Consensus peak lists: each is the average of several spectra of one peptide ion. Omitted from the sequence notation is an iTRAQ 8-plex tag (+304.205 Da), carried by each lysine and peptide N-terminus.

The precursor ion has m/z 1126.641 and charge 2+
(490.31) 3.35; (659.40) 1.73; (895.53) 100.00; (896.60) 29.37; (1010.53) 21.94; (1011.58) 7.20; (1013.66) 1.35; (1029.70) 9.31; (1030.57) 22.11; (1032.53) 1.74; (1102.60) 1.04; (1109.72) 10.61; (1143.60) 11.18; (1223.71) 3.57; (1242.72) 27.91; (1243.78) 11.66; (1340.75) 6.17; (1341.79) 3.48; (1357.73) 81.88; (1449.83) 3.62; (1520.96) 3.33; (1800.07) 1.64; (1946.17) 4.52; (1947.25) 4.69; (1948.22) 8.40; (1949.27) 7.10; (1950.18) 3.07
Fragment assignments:
| m/z | ion |
|---|---|
| 895.53 | y5 |
| 1010.53 | y6 +D |
| 1109.72 | y7 +V |
| 1449.83 | y10 +NLL |
| 1520.96 | y11 +A |
| 490.31 | b2 +NA |
| 1030.57 | b7 |
| 1143.60 | b8 +L |
| 1242.72 | b9 +V |
| 1357.73 | b10 +D |
| 1013.66 | b7-NH3 |
| 1340.75 | b10-NH3 |
| 896.60 | y5 M+1 |
| 1011.58 | y6 M+1 |
| 1243.78 | b9 M+1 |
| 1341.79 | b10-NH3 M+1 |
First choice: NAELANLLVDPEFAK - very strong, 99%
Mods: only the fixed ones; Chemical formula: C88[13C]14H166N24[15N]2O30; Theoretical neutral mass: 2251.2674 Da; Backbone bonds with an ion: 7 of 14; Protein: 6-phosphogluconate dehydrogenase, decarboxylating 2 (PGD2, Q9FWA3); Taxon: Arabidopsis thaliana; Order not fixed by the main ion series: N1-A2, E3-L4, N6-L7, P11-K15

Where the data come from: The sample under study is from Arabidopsis thaliana. Which fragmentation method? CID. Fragment tolerance: 0.5 m/z.